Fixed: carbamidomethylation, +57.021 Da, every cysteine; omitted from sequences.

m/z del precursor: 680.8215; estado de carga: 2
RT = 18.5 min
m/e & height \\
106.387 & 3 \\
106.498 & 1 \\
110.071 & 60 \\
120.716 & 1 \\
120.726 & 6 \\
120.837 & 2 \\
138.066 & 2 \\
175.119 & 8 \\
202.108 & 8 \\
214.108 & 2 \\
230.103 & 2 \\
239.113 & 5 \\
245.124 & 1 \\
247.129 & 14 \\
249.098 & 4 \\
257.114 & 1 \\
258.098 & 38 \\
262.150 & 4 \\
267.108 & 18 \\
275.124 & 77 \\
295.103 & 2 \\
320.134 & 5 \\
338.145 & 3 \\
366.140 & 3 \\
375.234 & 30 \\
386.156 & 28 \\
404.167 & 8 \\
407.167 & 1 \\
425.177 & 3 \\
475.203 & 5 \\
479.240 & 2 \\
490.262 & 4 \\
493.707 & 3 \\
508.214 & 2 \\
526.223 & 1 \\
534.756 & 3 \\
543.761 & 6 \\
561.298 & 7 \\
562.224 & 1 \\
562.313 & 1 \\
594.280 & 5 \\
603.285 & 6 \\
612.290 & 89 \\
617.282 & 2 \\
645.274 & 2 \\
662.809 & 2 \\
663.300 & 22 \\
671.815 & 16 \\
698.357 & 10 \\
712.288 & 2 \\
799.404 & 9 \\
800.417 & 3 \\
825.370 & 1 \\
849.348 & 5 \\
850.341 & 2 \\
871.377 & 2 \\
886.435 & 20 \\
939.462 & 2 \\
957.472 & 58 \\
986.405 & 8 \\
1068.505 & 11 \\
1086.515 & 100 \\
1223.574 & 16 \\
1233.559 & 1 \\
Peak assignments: 110.07 H immonium | 175.12 y1 | 239.11 int(TH) | 245.12 y2-NH3 | 247.13 a2 | 249.10 int(HE-H2O) | 257.11 b2-H2O | 262.15 y2 | 267.11 int(HE) | 275.12 b2 | 320.13 int(HEA-H2O) | 338.15 int(HEA) | 375.23 y3 | 386.16 b3-H2O | 404.17 b3 | 425.18 int(HEAS) | 475.20 b4 | 479.24 y9^2+ | 490.26 y4 | 493.71 b9^2+ | 534.76 y10-H2O^2+ | 543.76 y10^2+ | 561.30 y5 | 603.29 y11-H2O^2+ | 612.29 y11^2+ | 645.27 b6-H2O | 671.82 parent-H2O^2+ | 698.36 y6 | 799.40 y7 | 871.38 b8 | 886.44 y8 | 939.46 y9-H2O | 957.47 y9 | 986.41 b9 | 1068.51 y10-H2O | 1086.52 y10 | 1223.57 y11
ID: HHEASTHADISR
P(correct): 0.99
PTMs: none
Monoisotopic mass: 1359.6280 Da
Error: +0.3 ppm
Bond coverage: 11 of 11
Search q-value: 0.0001
Neutral mass: 1359.628 Da

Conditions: The sample was obtained from Homo sapiens. Punch biopsies homogenised in liquid nitrogen, SDC lysis with TCEP/chloroacetamide, trypsin digestion, SDB-RPS StageTip cleanup; nano-LC on C18 column (55 min gradient), Q Exactive Plus DDA with HCD, label-free MaxQuant quantification. Recorded for this sample: material: healthy skin; clinical group: healthy volunteer. enzyme=trypsin. Method used for fragmentation: HCD.